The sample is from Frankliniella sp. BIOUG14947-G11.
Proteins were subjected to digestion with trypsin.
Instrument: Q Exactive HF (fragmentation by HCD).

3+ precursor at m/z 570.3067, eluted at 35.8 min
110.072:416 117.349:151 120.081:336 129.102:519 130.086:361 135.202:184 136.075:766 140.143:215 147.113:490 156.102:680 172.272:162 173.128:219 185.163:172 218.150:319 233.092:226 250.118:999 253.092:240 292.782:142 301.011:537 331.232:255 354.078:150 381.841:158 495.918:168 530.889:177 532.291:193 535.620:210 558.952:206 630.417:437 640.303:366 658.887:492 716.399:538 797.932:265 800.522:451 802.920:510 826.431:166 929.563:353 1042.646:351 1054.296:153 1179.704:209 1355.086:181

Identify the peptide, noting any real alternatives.
NYDHHLEGIK(lac)VLAK (fairly high)

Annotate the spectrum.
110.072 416 imm. H
117.349 151 unknown
120.081 336 unknown
129.102 519 y1-H2O
130.086 361 y1-NH3
135.202 184 unknown
136.075 766 imm. Y
140.143 215 unknown
147.113 490 y1
156.102 680 unknown
172.272 162 unknown
173.128 219 unknown
185.163 172 unknown
218.150 319 y2
233.092 226 unknown
250.118 999 a2
253.092 240 internal-DH
292.782 142 unknown
301.011 537 unknown
331.232 255 y3
354.078 150 unknown
381.841 158 unknown
495.918 168 unknown
530.889 177 unknown
532.291 193 y13(3+)
535.620 210 unknown
558.952 206 unknown
630.417 437 y5
640.303 366 b10(2+)
658.887 492 y11(2+)
716.399 538 y12(2+)
797.932 265 y13(2+)
800.522 451 y7
802.920 510 unknown
826.431 166 unknown
929.563 353 y8
1042.646 351 y9
1054.296 153 unknown
1179.704 209 y10
1355.086 181 unknown